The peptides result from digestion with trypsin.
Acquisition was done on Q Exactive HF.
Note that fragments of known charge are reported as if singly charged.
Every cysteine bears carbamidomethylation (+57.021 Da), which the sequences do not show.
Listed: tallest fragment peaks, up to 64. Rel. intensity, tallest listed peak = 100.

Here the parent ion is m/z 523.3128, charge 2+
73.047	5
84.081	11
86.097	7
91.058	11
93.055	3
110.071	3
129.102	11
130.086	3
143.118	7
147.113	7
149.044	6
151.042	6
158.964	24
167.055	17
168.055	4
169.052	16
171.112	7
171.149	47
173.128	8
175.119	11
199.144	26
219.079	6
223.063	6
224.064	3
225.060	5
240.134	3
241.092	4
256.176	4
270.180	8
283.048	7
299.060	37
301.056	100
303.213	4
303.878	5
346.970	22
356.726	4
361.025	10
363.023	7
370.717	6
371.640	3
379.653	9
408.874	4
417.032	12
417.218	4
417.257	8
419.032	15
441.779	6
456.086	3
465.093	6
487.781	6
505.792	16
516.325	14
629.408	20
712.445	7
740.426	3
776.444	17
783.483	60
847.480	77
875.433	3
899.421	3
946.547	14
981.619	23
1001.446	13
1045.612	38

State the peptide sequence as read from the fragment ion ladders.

Precursor m/z = 523.3128, charge = 2+, neutral mass = 1044.611 Da.

y series, C-terminal residue first, counted from water plus a proton (19.018):
y1 175.119: +156.101 = R
y2 303.213: +128.094 = K
y3 417.257: +114.044 = N
y4 516.325: +99.068 = V
y5 629.408: +113.083 = L/I
y6 776.444: +147.036 = M(+15.99)
y7 847.480: +71.036 = A
y8 946.547: +99.067 = V
The last y ion falls 99.07 short of MH+, which corresponds to V

The b ions, taken from the N-terminus, build up from a proton (1.007):
b2 199.144: +198.137 = perhaps V + V
b3 270.180: +71.036 = A
b4 417.218: +147.038 = M(+15.99)

This spectrum was matched to VVAM[Oxidation]IVNKR, which has a computed mass of 1044.611 Da. Caveat: nothing in these steps tells L from I.

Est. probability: 99%
What each peak is: Imm-K-NH3 at 84.081 | Imm-L/I at 86.097 | a2 at 171.149 | y1 at 175.119 | b2 at 199.144 | b3 at 270.180 | y2 at 303.213 | b4 at 417.218 | y3 at 417.257 | y4 at 516.325 | y5 at 629.408 | y6-CH4SO at 712.445 | y6 at 776.444 | y7-CH4SO at 783.483 | y7 at 847.480 | y8 at 946.547 | precursor at 1045.612